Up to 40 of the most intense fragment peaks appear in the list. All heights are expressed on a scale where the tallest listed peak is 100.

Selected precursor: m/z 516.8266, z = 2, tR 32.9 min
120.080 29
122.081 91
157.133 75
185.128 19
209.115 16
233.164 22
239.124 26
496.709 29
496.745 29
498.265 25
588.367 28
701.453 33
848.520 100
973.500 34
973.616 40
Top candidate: ALFISLIQK (0.90)
Bond coverage: 3 of 8
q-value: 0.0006
Organism: Spironucleus salmonicida
Peak annotations: 120.08 = imm. F, 157.13 = a2, 185.13 = b2, 588.37 = y5, 701.45 = y6, 848.52 = y7

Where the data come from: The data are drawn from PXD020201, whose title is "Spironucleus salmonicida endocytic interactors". Sample organism: Spironucleus salmonicida. Recorded for this sample: extract: native anti-HA co-immunoprecipitation eluate. Digest: trypsin. Run on Orbitrap Fusion Lumos.